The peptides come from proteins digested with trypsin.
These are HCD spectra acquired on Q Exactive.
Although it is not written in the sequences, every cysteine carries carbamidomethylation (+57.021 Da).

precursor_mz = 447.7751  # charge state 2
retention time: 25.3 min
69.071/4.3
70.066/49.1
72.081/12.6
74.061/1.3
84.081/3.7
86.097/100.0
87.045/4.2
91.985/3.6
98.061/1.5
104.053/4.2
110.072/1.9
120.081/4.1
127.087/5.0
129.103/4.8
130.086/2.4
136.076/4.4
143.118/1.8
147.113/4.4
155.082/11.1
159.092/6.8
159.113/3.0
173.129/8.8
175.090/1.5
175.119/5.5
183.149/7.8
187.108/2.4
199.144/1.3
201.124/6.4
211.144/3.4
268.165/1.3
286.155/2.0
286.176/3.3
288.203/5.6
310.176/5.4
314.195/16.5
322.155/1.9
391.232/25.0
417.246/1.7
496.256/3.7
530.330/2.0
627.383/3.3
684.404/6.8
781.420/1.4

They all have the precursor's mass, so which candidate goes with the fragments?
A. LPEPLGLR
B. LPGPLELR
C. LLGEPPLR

Answer: B
b and y ion matches: 5 for A, 10 for B and 3 for C.

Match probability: 0.99
Matched peaks: 175.119 -> y1 | 288.203 -> y2 | 417.246 -> y3 | 530.330 -> y4 | 627.383 -> y5 | 314.195 -> y5 2+ | 684.404 -> y6 | 391.232 -> y7 2+ | 211.144 -> b2 | 268.165 -> b3 | 183.149 -> a2 | 127.087 -> PG-CO internal | 155.082 -> PG internal | 70.066 -> imm P | 86.097 -> imm L/I